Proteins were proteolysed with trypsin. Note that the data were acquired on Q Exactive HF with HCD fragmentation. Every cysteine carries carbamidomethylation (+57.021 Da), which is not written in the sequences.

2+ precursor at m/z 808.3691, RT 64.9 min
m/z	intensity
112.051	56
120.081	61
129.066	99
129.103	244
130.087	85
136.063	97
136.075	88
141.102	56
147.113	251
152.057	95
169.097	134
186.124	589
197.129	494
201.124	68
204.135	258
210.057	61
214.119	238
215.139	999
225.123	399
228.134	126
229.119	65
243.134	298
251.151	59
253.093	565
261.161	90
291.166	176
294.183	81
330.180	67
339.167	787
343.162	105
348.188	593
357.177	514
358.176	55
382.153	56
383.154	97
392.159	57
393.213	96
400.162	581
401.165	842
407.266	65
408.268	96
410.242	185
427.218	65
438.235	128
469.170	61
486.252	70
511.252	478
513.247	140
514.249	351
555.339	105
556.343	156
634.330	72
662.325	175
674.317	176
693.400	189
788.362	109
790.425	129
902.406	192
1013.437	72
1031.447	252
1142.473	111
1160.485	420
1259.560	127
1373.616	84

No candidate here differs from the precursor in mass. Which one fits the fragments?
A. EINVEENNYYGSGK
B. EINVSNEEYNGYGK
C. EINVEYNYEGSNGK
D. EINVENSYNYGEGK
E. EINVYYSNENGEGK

A, peptide EINVEENNYYGSGK.

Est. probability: 99%
Marked peaks: 147.11 y1+; 204.14 y2+; 291.17 y3+; 348.19 y4+; 511.25 y5+; 674.32 y6+; 788.36 y7+; 902.41 y8+; 1031.45 y9+; 1160.49 y10+; 1259.56 y11+; 243.13 b2+; 357.18 b3+; 129.10 y1-H2O+; 130.09 y1-NH3+; 186.12 y2-H2O+; 330.18 y4-H2O+; 1013.44 y9-H2O+; 1142.47 y10-H2O+; 225.12 b2-H2O+; 339.17 b3-H2O+; 438.24 b4-H2O+; 215.14 a2+; 201.12 int(VE-CO); 214.12 int(NV); 228.13 int(IN); 229.12 int(VE); 343.16 int(NVE); 392.16 int(NNY); 136.08 imm(Y)